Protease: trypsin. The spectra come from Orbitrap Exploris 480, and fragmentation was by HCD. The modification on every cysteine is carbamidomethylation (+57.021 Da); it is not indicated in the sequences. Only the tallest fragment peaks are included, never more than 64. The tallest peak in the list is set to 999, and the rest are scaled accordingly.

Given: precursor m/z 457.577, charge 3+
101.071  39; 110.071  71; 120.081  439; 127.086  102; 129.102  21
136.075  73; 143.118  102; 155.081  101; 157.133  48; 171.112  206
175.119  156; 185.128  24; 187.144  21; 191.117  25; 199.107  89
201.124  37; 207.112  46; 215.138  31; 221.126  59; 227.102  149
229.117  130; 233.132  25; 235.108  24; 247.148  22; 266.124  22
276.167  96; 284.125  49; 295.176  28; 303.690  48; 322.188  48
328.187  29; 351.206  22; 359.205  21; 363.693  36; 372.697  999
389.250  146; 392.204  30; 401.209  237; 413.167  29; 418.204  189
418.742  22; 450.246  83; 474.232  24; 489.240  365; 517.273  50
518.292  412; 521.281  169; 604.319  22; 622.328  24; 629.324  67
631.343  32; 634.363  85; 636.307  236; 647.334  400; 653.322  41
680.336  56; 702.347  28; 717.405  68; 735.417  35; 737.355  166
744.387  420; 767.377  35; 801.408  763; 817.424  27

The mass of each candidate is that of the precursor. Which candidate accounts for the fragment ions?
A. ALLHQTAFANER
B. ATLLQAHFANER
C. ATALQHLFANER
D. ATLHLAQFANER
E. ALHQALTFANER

Answer E: ALHQALTFANER. Matches (b and y ions) = 6 for A, 5 for B, 6 for C, 5 for D and 11 for E.

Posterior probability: 99%
Matched peaks: y1 175.119, y3 418.204, y4 489.240, y5 636.307, y6 737.355, b2 185.128, b3 322.188, b4 450.246, b5 521.281, b6 634.363, b7 735.417, b7-H2O 717.405, b7-H2O++ 359.205, a2 157.133, imm Q 101.071, imm H 110.071, imm F 120.081
Probable second peptide in the scan: LGPEEITR (2+), giving b2 171.112, y2 276.167, y3 389.250, y4 518.292, y5 647.334, y6 744.387, y7 801.408